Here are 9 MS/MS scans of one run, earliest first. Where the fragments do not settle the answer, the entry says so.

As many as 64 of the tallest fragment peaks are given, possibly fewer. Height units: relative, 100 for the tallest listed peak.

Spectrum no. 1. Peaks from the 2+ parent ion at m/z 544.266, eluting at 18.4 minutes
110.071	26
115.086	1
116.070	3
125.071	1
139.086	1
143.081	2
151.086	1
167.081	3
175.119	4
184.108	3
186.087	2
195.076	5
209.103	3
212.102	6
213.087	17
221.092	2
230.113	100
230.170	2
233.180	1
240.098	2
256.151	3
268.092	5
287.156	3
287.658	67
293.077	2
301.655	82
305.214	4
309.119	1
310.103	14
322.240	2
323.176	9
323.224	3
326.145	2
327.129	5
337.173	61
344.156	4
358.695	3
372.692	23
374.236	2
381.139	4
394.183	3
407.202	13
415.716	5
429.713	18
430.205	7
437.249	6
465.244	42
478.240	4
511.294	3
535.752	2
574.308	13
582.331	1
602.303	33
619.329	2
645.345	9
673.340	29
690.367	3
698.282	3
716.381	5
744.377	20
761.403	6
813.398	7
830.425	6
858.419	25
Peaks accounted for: 230.113 y2, 344.156 y3, 465.244 b1, 602.303 b2, 673.340 b3, 744.377 b4, 372.692 b4(2+), 858.419 b5, 429.713 b5(2+), 478.240 b6(2+), 212.102 y2-H2O, 213.087 y2-NH3, 326.145 y3-H2O, 327.129 y3-NH3, 437.249 a1, 574.308 a2, 645.345 a3, 716.381 a4, 830.425 a5, 535.752 p-NH3(2+), 115.086 AA-CO internal, 143.081 AA internal, 186.087 AN internal, 209.103 HA internal, 394.183 HAAN internal, 110.071 imm(H), 305.214 intact tag
Best match: [TMTpro]-C[Carbamidomethyl]HAANPN
Match probability: 0.99
Calculated monoisotopic mass: 1086.5201 Da | Protein's organism: Homo sapiens

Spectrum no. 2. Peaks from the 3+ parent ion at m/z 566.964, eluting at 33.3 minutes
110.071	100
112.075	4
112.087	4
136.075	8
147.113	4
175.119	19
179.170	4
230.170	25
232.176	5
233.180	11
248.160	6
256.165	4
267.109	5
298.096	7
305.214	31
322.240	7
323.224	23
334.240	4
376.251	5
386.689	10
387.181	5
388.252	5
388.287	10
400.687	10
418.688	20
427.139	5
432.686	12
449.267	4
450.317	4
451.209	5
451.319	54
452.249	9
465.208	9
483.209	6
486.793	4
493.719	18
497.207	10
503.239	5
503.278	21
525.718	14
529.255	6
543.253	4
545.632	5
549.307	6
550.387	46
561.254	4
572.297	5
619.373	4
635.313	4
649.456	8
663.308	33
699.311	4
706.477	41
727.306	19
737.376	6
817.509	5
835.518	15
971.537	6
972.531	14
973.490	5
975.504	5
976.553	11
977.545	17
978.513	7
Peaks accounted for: 451.319 y1, 550.387 y2, 649.456 y3, 706.477 y4, 835.518 y5, 486.793 y6(2+), 452.249 b1, 727.306 b3, 432.686 b4(2+), 497.207 b5(2+), 525.718 b6(2+), 817.509 y5-H2O, 503.278 b2-CH4SO, 663.308 b3-CH4SO, 699.311 a3, 545.632 p-CH4SO(3+), 256.165 GVV internal, 267.109 HE internal, 298.096 C[Carbamidomethyl]H internal, 427.139 C[Carbamidomethyl]HE internal, 110.071 imm(H), 305.214 intact tag
Best match: [TMTpro]-M[Oxidation]N[Deamidated]C[Carbamidomethyl]HEGVVK[TMTpro]
Match probability: 0.99
Calculated monoisotopic mass: 1697.8726 Da | Protein's organism: Homo sapiens

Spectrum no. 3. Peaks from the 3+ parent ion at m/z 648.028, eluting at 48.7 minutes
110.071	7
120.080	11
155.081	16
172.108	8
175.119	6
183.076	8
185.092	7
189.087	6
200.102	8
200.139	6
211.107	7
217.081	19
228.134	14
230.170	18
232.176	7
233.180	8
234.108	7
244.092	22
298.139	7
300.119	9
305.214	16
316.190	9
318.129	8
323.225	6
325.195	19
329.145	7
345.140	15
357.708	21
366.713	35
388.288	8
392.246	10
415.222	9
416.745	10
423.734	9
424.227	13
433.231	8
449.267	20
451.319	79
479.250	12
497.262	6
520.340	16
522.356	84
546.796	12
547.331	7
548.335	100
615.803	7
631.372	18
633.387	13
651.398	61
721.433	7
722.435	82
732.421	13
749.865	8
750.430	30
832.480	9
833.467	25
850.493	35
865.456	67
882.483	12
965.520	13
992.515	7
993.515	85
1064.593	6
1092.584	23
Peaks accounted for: 451.319 y1, 522.356 y2, 651.398 y3, 722.435 y4, 850.493 y5, 392.246 b1, 449.267 b2, 548.335 b3, 750.430 b5, 865.456 b6, 993.515 b7, 1092.584 b8, 633.387 y3-H2O, 832.480 y5-H2O, 833.467 y5-NH3, 416.745 y5-H2O(2+), 631.372 b4-H2O, 732.421 b5-H2O, 520.340 a3, 965.520 a7, 1064.593 a8, 172.108 QA-CO internal, 189.087 TD-CO internal, 200.102 QA internal, 200.139 QV-CO internal, 217.081 TD internal, 228.134 QV internal, 244.092 DQ internal, 300.119 TTD-H2O internal, 318.129 TTD internal, 329.145 QAE internal, 345.140 TDQ internal, 305.214 intact tag
Best match: [TMTpro]-SGVTTDQVQAEAK[TMTpro]
Match probability: 0.99
Calculated monoisotopic mass: 1941.0664 Da

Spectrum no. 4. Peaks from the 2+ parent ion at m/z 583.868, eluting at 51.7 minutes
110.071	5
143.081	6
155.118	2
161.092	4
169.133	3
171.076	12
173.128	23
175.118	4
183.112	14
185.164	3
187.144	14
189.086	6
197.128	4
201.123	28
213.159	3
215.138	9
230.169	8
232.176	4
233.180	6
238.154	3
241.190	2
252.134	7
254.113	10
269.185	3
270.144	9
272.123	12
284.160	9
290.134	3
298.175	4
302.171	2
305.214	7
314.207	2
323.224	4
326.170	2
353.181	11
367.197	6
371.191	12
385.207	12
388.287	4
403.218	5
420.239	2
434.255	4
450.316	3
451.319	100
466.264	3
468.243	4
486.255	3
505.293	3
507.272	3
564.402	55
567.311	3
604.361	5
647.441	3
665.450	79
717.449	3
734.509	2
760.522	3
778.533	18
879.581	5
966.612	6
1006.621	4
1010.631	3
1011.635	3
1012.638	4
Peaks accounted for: 451.319 y1, 564.402 y2, 665.450 y3, 778.533 y4, 879.581 y5, 966.612 y6, 201.123 b2, 647.441 y3-H2O, 760.522 y4-H2O, 183.112 b2-H2O, 270.144 b3-H2O, 371.191 b4-H2O, 173.128 a2, 161.092 TS-CO internal, 171.076 TS-H2O internal, 187.144 TL-CO internal, 189.086 TS internal, 197.128 TL-H2O internal, 215.138 TL internal, 272.123 TST-H2O internal, 284.160 STL-H2O internal, 290.134 TST internal, 302.171 STL internal, 403.218 TSTL internal, 305.214 intact tag
Best match: VTSTLTIK[TMTpro]
Match probability: 0.99
Calculated monoisotopic mass: 1165.7243 Da

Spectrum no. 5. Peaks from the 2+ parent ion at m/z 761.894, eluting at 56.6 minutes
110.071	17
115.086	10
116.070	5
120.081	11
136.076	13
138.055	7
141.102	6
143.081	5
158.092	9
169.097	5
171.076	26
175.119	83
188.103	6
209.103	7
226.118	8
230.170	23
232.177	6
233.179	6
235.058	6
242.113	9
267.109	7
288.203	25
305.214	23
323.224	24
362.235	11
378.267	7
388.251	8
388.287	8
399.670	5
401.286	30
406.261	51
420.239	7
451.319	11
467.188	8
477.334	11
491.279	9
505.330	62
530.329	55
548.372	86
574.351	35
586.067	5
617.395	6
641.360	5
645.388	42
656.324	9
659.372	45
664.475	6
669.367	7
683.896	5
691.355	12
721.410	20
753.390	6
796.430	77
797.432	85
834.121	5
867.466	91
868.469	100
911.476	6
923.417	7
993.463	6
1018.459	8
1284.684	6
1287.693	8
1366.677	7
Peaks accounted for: 175.119 y1, 288.203 y2, 401.286 y3, 530.329 y4, 659.372 y5, 796.430 y6, 867.466 y7, 1018.459 y8, 406.261 b1, 505.330 b2, 656.324 b3, 993.463 b6, 158.092 y1-NH3, 641.360 y5-H2O, 378.267 a1, 477.334 a2, 209.103 AH internal, 267.109 HE internal, 467.188 AHEE internal, 110.071 imm(H), 305.214 intact tag, 868.469 y7 13C
Best match: [TMTpro]-TVC[Trioxidation]AHEELLR
Match probability: 0.90
Calculated monoisotopic mass: 1521.7782 Da | Protein's organism: Homo sapiens

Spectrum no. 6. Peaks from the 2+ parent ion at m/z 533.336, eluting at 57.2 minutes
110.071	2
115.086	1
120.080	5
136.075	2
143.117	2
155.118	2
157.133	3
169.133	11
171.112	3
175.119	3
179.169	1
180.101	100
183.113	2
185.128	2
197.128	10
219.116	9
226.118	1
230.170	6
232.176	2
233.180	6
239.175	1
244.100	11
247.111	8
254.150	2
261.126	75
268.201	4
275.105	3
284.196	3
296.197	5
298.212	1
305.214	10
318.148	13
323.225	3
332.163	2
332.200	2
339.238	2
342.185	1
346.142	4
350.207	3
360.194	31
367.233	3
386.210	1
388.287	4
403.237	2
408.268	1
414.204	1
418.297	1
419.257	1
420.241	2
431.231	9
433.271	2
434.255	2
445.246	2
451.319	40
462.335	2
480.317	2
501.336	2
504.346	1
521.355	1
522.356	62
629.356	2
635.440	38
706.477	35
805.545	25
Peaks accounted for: 451.319 y1, 522.356 y2, 635.440 y3, 706.477 y4, 805.545 y5, 261.126 b2, 360.194 b3, 431.231 b4, 504.346 y2-H2O, 197.128 b2-CH4SO, 296.197 b3-CH4SO, 342.185 b3-H2O, 367.233 b4-CH4SO, 480.317 b5-CH4SO, 332.200 a3, 403.237 a4, 501.336 p-CH4SO(2+), 143.117 VA-CO internal, 157.133 AL-CO internal, 171.112 VA internal, 185.128 AL internal, 219.116 M[Oxidation]V-CO internal, 247.111 M[Oxidation]V internal, 284.196 VAL internal, 318.148 M[Oxidation]VA internal, 305.214 intact tag
Best match: LM[Oxidation]VALAK[TMTpro]
Match probability: 0.99
Calculated monoisotopic mass: 1064.6588 Da

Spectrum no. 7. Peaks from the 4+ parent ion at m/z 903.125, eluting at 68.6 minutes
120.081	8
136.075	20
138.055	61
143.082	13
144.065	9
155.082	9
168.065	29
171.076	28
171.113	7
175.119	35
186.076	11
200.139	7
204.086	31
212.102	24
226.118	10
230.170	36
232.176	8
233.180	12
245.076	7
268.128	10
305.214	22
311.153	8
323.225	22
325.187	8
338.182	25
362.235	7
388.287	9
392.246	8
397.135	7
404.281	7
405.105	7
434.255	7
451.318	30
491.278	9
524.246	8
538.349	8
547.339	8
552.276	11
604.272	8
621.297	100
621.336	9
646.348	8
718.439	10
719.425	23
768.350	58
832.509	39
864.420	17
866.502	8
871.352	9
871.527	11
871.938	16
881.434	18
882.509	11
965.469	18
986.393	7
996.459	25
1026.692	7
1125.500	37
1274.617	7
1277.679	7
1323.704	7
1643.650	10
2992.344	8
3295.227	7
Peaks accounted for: no assignments
Best match: unassigned

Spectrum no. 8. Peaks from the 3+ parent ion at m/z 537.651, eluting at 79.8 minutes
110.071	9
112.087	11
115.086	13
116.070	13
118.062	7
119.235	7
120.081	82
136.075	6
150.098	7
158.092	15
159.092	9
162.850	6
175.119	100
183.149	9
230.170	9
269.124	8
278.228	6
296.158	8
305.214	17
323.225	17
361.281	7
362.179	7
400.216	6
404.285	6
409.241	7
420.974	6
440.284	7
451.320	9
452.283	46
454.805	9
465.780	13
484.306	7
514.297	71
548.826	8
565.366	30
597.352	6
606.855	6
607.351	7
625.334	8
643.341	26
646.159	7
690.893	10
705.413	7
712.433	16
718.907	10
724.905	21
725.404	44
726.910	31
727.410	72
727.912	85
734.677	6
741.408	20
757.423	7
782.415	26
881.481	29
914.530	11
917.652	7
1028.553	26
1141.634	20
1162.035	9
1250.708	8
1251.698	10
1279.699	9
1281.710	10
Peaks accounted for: 175.119 y1, 514.297 y4, 643.341 y5, 452.283 b1, 565.366 b2, 712.433 b3, 484.306 b5(2+), 548.826 b6(2+), 597.352 b7(2+), 158.092 y1-NH3, 400.216 y3-NH3, 625.334 y5-H2O, 782.415 y6-NH3, 881.481 y7-NH3, 1028.553 y8-NH3, 1141.634 y9-NH3, 112.087 imm(R-NH3), 120.081 imm(F), 305.214 intact tag
Best match: [TMTpro]-FLFVREPLER with an M+1 precursor
Match probability: 0.99
Calculated monoisotopic mass: 1608.9313 Da | Protein's organism: Homo sapiens

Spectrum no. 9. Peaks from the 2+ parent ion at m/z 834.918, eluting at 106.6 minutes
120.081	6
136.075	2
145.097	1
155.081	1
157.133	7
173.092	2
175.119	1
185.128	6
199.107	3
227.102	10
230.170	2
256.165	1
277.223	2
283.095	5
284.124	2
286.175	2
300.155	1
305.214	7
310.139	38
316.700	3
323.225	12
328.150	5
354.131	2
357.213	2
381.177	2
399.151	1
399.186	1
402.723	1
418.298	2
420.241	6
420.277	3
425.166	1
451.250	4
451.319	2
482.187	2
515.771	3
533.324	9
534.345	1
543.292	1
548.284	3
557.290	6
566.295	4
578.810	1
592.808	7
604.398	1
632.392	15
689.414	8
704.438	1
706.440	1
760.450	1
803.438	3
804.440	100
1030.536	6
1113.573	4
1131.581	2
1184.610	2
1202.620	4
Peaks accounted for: 283.095 y2, 354.131 y3, 420.241 b1, 533.324 b2, 632.392 b3, 689.414 b4, 804.440 b5, 1030.536 b7, 1131.581 b8, 1202.620 b9, 1113.573 b8-H2O, 1184.610 b9-H2O, 604.398 a3, 145.097 TA-CO internal, 155.081 TA-H2O internal, 157.133 AL-CO internal, 173.092 TA internal, 185.128 AL internal, 199.107 PE-CO internal, 227.102 PE internal, 256.165 ALA internal, 286.175 TAL internal, 310.139 PET-H2O internal, 328.150 PET internal, 357.213 TALA internal, 399.151 GDPE internal, 399.186 PETA internal, 305.214 intact tag
Best match: [TMTpro]-DIVGDPETALALC[Trioxidation]
Match probability: 0.80

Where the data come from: The analysed material came from Homo sapiens. Peptides were generated by digestion with trypsin. MS2 spectra: HCD, acquired on Orbitrap Exploris 480.